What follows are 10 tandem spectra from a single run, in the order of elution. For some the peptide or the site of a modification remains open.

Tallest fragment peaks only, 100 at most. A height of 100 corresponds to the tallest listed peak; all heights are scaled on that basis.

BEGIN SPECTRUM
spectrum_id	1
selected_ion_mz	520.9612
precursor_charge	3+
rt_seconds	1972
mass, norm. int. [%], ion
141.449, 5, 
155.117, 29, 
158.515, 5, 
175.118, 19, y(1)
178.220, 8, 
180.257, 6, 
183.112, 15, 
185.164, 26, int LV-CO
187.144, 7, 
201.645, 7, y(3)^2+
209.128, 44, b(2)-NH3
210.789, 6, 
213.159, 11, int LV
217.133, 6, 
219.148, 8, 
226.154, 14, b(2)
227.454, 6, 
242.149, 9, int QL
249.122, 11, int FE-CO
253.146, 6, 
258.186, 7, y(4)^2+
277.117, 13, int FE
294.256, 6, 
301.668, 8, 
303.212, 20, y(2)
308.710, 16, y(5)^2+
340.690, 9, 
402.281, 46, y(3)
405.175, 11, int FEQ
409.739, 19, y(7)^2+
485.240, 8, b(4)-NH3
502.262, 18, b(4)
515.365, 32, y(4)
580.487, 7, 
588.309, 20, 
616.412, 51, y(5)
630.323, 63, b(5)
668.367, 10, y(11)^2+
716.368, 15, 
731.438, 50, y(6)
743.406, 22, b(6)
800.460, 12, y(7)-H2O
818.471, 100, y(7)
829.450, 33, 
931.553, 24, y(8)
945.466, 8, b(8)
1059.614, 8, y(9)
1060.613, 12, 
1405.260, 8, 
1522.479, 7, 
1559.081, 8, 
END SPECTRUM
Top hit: [Delta:H(2)C(2)]-AKFEQLSDTLVKR
Match confidence: 90%
From protein: Chaperone protein DnaK (dnaK, A5FGL1)
Residues the ladder does not order: A1-K2, F3-E4

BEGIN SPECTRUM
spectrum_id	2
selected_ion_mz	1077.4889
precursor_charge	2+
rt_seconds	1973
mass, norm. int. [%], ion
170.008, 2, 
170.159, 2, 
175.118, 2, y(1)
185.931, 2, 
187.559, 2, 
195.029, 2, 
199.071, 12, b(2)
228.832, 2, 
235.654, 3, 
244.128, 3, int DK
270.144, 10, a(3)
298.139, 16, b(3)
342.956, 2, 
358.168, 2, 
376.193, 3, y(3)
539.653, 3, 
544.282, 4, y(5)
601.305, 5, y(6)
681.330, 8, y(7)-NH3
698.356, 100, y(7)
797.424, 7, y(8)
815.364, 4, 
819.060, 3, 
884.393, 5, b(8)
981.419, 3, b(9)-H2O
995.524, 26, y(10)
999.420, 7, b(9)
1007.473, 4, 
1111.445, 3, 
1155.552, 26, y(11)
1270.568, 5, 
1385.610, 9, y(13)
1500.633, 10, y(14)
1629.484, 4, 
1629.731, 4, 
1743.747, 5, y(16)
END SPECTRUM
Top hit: [Delta:H(2)C(2)]-DGVLDKDDDC[Carbamidomethyl]PTVPGPASNR
Match confidence: 90%
From protein: OmpA/MotB domain protein (Fjoh_0697, A5FM39)
Residues the ladder does not order: D1-G2, D5-K6, P11-T12, P16-A17, S18-N19

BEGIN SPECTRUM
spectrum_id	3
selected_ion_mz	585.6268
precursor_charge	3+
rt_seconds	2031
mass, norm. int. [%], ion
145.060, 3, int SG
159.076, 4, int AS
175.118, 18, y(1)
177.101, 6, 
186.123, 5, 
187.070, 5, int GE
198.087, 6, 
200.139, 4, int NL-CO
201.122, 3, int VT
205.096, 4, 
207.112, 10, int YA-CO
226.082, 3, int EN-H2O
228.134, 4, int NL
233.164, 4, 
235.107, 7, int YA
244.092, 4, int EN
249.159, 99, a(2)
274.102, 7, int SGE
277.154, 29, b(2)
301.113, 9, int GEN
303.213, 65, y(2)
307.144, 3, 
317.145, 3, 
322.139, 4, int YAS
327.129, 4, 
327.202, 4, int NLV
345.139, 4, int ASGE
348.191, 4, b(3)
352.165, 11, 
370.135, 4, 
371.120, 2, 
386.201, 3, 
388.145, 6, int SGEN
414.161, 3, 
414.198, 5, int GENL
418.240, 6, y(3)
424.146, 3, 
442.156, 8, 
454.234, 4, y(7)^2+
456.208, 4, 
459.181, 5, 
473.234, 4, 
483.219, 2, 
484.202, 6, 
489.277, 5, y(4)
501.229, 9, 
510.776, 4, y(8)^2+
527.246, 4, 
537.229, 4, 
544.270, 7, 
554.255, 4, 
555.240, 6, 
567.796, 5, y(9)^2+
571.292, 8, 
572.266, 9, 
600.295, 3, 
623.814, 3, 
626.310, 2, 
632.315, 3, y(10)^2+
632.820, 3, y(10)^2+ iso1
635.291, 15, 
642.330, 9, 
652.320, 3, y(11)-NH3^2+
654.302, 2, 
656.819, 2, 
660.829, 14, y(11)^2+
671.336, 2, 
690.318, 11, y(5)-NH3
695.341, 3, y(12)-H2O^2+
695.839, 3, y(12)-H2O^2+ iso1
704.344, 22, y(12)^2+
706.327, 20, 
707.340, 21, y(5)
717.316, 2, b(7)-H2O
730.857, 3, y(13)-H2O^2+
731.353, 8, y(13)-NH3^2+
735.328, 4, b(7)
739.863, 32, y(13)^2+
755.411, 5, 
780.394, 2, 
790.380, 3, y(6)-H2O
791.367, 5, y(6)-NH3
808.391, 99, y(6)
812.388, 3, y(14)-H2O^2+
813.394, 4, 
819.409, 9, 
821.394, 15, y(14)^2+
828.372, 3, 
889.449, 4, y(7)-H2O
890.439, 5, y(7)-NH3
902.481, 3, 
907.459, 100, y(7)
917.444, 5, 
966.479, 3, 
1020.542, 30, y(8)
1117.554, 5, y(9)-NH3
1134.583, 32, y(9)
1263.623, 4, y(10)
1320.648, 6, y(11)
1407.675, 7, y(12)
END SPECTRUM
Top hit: IYASGENLVTW[Dioxidation]ADKR
Match confidence: 90%
From protein: SusC-like TonB-dependent receptor (Fjoh_4814, A5FAF5)
Residues the ladder does not order: none

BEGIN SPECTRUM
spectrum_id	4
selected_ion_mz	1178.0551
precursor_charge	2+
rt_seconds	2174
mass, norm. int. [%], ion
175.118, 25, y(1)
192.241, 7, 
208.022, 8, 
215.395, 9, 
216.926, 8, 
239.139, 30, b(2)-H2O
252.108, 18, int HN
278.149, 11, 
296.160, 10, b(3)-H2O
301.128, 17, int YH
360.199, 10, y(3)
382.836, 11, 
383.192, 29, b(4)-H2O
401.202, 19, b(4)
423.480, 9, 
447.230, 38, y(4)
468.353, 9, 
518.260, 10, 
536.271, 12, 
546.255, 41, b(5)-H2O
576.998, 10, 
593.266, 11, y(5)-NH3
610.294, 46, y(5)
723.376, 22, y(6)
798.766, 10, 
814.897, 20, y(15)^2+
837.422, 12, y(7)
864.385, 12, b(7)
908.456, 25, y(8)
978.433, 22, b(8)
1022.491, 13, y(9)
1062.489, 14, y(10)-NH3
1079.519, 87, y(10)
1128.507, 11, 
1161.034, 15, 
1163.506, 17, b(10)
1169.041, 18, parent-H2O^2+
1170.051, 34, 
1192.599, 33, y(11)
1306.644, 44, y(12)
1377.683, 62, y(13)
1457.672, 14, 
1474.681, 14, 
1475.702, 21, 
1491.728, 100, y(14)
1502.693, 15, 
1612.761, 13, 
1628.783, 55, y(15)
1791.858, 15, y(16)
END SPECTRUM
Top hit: [Acetyl]-LTGSYYHNANLGNANIYSANR
Match confidence: 90%
From protein: Porin (Fjoh_1779, A5FJ03)
Residues the ladder does not order: L1-S4, A19-N20

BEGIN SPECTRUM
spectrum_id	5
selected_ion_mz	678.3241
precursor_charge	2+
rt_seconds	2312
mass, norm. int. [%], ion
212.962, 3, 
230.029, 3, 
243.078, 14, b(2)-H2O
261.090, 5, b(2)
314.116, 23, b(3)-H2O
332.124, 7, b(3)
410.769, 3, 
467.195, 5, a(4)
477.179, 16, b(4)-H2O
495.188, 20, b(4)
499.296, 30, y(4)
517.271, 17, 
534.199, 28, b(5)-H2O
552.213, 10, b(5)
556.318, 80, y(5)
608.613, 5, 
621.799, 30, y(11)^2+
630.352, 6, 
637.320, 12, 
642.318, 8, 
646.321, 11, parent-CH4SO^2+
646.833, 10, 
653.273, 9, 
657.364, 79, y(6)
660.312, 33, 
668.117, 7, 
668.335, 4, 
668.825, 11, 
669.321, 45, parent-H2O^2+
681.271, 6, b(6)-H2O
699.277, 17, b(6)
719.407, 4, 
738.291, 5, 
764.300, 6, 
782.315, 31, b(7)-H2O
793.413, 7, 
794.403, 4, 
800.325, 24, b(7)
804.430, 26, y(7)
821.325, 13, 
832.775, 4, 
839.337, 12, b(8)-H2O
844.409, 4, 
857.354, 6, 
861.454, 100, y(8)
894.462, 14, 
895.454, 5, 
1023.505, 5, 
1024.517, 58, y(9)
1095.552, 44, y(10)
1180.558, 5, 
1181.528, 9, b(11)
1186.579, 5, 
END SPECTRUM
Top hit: [Acetyl]-AM[Oxidation]AYGFTGPNLR
Match confidence: 40%

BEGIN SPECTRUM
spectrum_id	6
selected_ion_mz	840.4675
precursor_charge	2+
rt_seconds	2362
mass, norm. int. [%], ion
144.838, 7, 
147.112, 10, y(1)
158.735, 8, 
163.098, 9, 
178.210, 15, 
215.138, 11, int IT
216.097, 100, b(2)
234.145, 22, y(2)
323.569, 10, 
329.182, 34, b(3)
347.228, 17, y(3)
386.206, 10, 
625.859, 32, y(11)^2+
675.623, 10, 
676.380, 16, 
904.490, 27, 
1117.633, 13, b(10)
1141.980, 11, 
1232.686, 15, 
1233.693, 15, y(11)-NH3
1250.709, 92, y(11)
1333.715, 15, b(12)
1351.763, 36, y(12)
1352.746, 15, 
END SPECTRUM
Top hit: TNITPAVH[Carbamidomethyl]IITDLSK
Match confidence: 65%

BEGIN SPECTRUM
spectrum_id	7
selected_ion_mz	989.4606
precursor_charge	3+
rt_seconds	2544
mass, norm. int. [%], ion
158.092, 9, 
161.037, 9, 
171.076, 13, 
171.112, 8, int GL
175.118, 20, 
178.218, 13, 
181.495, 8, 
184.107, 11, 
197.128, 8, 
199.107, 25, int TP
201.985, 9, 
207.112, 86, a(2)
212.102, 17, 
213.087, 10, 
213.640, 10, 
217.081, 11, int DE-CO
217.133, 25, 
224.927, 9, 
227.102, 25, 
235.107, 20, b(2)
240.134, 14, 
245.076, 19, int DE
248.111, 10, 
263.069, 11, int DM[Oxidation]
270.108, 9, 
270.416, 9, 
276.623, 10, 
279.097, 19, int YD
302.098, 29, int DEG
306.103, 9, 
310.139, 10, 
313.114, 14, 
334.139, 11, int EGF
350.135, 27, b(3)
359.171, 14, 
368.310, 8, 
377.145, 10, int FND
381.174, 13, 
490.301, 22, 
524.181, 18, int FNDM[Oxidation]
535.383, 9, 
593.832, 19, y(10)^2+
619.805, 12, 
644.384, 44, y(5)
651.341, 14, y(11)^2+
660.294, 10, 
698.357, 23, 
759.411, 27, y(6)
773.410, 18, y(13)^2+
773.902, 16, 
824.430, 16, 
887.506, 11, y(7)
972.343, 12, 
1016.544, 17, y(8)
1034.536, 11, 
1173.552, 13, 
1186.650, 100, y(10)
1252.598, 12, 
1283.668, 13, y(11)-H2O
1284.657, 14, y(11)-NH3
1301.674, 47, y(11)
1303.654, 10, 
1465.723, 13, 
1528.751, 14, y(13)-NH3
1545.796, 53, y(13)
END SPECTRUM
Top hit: AYDEGFFNDM[Oxidation]ITPFN[Deamidated]GLEKDNNLRK as its M+1 isotope
Match confidence: 90%
From protein: 3-ketoacyl-CoA thiolase (Fjoh_3321, A5FEN3)
Residues the ladder does not order: A1-Y2, E4-T12, P13-F14, G16-L17, N21-K25

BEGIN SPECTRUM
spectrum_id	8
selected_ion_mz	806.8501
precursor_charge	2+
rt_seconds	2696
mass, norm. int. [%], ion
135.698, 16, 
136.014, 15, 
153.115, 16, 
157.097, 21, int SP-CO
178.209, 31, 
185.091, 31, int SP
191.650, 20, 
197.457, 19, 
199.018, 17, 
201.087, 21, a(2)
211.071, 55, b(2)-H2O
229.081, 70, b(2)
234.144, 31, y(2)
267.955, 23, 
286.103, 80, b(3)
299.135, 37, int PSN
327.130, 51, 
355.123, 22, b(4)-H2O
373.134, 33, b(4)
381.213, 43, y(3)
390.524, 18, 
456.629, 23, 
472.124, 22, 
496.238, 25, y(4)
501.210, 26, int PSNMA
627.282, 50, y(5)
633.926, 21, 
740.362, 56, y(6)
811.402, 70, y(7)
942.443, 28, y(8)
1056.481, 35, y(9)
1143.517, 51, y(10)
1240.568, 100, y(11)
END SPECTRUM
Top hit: [Acetyl]-ADGSPSNMALMDFSK
Match confidence: 85%
From protein: Hypothetical lipoprotein (Fjoh_0823, A5FLQ8)
Residues the ladder does not order: A1-D2, S14-K15

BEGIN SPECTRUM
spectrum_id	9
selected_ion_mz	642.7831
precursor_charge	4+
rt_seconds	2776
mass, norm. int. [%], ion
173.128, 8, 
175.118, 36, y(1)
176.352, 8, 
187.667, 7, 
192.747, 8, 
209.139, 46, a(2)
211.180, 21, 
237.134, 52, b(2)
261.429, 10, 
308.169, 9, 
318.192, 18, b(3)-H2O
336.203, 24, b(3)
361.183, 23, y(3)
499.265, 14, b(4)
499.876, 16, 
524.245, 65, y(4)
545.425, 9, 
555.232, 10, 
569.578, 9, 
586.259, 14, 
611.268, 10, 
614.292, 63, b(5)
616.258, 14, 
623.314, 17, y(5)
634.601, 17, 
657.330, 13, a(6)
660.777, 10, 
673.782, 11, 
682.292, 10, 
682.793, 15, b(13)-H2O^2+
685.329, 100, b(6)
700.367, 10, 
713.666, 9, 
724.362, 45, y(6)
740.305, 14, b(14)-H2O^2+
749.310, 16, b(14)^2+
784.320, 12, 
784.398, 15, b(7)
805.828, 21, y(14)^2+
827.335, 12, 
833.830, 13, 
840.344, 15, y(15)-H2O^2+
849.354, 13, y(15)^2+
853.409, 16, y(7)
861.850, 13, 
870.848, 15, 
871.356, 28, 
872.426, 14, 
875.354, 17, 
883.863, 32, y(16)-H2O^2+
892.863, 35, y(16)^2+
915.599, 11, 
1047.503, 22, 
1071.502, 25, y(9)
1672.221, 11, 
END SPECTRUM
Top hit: HVVYDAVSSSDALDAFETVYGER plus a calcium ion in place of two protons (+37.947 Da), site not determined
Match confidence: 90%
From protein: 4Fe-4S ferredoxin, iron-sulfur binding domain protein (Fjoh_1635, A5FJF2)

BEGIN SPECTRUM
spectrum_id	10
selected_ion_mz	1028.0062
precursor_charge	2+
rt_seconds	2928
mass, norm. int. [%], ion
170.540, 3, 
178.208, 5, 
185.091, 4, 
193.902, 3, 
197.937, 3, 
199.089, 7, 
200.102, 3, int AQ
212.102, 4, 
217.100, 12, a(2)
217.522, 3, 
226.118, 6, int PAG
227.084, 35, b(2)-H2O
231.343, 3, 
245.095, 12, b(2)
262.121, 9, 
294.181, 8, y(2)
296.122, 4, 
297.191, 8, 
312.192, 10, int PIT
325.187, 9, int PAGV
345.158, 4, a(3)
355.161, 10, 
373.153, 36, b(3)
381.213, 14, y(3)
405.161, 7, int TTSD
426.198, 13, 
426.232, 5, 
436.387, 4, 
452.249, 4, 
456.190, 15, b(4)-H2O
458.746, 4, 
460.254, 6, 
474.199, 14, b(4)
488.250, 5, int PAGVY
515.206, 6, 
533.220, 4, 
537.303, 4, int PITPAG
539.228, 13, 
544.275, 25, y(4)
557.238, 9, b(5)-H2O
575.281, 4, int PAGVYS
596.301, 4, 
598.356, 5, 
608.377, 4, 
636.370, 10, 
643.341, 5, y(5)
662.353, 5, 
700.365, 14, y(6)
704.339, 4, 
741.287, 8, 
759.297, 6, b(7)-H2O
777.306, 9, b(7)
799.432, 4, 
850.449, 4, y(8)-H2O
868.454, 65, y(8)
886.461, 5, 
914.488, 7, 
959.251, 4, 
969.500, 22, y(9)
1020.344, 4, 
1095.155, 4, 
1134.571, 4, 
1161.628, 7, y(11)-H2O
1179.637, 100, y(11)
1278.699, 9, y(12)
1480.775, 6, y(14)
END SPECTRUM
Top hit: [Delta:H(2)C(2)]-M[Oxidation]AQTTSDVPITPAGVYSFK
Match confidence: 90%
From protein: Outer membrane protein beta-barrel domain-containing protein (Fjoh_1311, A5FKD0)
Residues the ladder does not order: M1-A2, S6-D7, P9-I10, P12-A13, F18-K19

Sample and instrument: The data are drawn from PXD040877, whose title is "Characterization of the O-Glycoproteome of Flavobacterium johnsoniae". Organism: Flavobacterium johnsoniae UW101. The sample: strain: UW101; extract: SDS-PAGE gel bands, trypsin digest. Proteolytic enzyme: trypsin. The instrument in this experiment was Orbitrap Fusion Lumos.